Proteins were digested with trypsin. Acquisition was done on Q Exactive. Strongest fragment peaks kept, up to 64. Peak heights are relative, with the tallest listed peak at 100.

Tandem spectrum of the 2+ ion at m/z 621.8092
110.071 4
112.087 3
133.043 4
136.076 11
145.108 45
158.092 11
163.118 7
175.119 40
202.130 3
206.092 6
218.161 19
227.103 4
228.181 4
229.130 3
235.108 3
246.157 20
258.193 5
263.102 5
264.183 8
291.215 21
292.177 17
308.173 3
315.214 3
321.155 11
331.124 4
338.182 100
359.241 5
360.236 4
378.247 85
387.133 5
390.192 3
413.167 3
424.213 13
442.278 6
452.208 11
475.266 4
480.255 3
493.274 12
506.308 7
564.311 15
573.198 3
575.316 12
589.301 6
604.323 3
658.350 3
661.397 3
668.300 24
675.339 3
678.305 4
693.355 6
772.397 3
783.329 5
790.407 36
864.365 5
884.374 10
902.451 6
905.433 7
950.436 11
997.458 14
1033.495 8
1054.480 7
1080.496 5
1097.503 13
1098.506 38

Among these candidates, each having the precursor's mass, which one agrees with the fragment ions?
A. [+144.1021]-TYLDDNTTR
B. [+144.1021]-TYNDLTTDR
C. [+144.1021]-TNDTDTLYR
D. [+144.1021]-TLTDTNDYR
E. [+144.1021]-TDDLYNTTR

Option D: [+144.1021]-TLTDTNDYR. Matched fragment ions of the b and y series: 3 for A, 3 for B, 5 for C, 11 for D and 4 for E.

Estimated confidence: very strong, 99%
Marked peaks: {"175.12": "y(1) +R", "338.18": "y(2) +Y", "668.30": "y(5) +TND", "783.33": "y(6) +D", "884.37": "y(7) +T", "997.46": "y(8) +L", "246.16": "b(1) +[+144.1021]-T", "359.24": "b(2) +L", "575.32": "b(4) +TD", "790.41": "b(6) +TN", "905.43": "b(7) +D", "158.09": "y(1)-NH3", "321.16": "y(2)-NH3", "442.28": "b(3)-H2O", "658.35": "b(5)-H2O", "772.40": "b(6)-H2O", "218.16": "a(1)", "331.12": "internal DTN", "112.09": "imm R-NH3", "136.08": "imm Y", "145.11": "whole tag"}